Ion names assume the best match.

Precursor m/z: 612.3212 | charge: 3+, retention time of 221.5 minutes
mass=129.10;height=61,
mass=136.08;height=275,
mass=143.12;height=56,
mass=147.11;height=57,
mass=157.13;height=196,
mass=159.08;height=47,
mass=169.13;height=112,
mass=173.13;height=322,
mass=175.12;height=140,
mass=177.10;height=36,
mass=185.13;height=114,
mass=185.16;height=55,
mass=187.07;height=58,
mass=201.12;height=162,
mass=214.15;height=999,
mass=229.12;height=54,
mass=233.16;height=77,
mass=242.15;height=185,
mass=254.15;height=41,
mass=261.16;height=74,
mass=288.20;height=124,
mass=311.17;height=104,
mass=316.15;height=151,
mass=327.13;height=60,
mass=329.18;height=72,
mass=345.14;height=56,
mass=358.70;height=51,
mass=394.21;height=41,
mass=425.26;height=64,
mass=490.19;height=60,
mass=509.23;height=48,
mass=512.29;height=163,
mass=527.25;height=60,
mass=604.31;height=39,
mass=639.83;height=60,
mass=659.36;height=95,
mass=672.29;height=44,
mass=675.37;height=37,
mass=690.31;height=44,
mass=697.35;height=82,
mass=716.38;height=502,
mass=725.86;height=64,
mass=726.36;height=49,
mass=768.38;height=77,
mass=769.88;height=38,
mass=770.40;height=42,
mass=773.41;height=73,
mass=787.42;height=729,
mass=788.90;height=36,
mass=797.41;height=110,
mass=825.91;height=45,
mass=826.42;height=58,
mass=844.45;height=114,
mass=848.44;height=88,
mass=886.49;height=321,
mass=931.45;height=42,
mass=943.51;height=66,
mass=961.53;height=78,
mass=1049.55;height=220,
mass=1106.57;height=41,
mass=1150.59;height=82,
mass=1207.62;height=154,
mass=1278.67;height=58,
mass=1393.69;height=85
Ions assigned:
175.12  y1
288.20  y2
425.26  y3
512.29  y4
659.36  y5
716.38  y6
358.70  y6++
787.42  y7
394.21  y7++
886.49  y8
1049.55  y9
1150.59  y10
1207.62  y11
604.31  y11++
1278.67  y12
639.83  y12++
1393.69  y13
697.35  y13++
797.41  y15++
242.15  b2
329.18  b3
770.40  y7-NH3
788.90  y15-NH3++
311.17  b3-H2O
768.38  b8-H2O
931.45  b9-H2O
214.15  a2
159.08  int GT
173.13  int LS-CO
187.07  int DA
201.12  int LS
229.12  int ID
316.15  int SID
345.14  int DAGT
136.08  Imm-Y
Leading candidate: [Carbamidomethyl]-ALSIDAGTYVAGFSHLR - leaning, 65%

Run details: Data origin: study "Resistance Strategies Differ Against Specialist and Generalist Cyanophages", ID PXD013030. Experimental condition: organism: Synechococcus; treatment: cyanophage infection. enzyme=trypsin. The peptide ions were fragmented by HCD; the mass spectrometer was Q Exactive.